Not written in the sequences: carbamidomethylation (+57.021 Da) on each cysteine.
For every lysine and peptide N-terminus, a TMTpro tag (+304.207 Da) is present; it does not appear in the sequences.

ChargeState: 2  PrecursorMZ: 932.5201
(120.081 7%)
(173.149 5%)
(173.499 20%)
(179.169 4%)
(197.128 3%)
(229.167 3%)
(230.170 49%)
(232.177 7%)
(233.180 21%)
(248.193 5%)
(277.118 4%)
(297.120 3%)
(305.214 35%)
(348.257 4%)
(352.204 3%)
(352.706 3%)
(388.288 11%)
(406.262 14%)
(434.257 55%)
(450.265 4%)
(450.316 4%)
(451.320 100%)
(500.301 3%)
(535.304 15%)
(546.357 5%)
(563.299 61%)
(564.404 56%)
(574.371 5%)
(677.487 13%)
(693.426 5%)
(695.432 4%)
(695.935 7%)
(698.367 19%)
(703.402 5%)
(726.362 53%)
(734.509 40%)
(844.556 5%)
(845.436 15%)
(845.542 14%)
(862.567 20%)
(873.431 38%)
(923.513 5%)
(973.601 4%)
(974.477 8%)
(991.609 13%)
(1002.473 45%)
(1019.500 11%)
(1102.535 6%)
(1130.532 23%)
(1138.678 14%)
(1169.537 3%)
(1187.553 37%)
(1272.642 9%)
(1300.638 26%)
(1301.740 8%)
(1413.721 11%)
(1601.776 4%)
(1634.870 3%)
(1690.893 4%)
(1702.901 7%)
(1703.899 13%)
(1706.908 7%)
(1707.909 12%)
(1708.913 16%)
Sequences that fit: {"EEYFEQGLLK": "99%"}
Chemical formula: C74[13C]14H136N14[15N]4O25 | Calculated monoisotopic mass: 1863.0275 Da | Error: -1.0 ppm | Intensity explained: 74% | Protein: Receptor-type tyrosine-protein phosphatase zeta (Ptprz1, Q62656) | Residues: 1274-1283 | Observed mass: 1863.026 Da
Peak identities: [(120.081, "immonium F"), (277.118, "int. FE"), (305.214, "whole tag"), (406.262, "a1+"), (434.257, "b1+"), (451.320, "y1+"), (535.304, "a2+"), (563.299, "b2+"), (564.404, "y2+"), (677.487, "y3+"), (698.367, "a3+"), (726.362, "b3+"), (734.509, "y4+"), (845.436, "a4+"), (845.542, "y5-NH3+"), (862.567, "y5+"), (873.431, "b4+"), (923.513, "precursor-H2O++"), (973.601, "y6-H2O+"), (974.477, "a5+"), (991.609, "y6+"), (1002.473, "b5+"), (1102.535, "a6+"), (1130.532, "b6+"), (1138.678, "y7+"), (1169.537, "b7-H2O+"), (1187.553, "b7+"), (1272.642, "a8+"), (1300.638, "b8+"), (1301.740, "y8+"), (1413.721, "b9+")]

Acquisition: Taxon: Rattus norvegicus. Conditions of this sample: material: whole brain. The protease here was trypsin. Spectra were recorded on Orbitrap Fusion using HCD fragmentation.